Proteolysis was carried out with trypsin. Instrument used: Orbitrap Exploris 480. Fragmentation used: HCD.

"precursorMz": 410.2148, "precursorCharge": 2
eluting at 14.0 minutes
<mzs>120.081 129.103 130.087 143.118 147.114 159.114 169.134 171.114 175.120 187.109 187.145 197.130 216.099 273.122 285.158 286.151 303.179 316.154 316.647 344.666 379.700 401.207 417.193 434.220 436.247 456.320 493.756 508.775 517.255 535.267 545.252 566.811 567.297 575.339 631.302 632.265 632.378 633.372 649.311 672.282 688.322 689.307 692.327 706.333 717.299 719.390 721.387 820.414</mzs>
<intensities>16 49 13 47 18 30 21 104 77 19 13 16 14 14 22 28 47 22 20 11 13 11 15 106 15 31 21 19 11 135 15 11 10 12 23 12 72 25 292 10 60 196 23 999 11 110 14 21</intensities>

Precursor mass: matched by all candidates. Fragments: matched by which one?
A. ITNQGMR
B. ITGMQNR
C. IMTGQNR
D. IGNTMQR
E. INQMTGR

The answer is D. The number of matched b and y ions is 2 for A, 2 for B, 2 for C, 8 for D and 2 for E.

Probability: 99%
Peaks accounted for:
175.120	y1
303.179	y2
434.220	y3
535.267	y4
649.311	y5
706.333	y6
171.114	b2
285.158	b3
286.151	y2-NH3
417.193	y3-NH3
517.255	y4-H2O
631.302	y5-H2O
316.154	y5-H2O²⁺
316.647	y5-NH3²⁺
688.322	y6-H2O
689.307	y6-NH3
344.666	y6-H2O²⁺
143.118	a2
401.207	prec-H2O²⁺
216.099	NT internal
273.122	GNT internal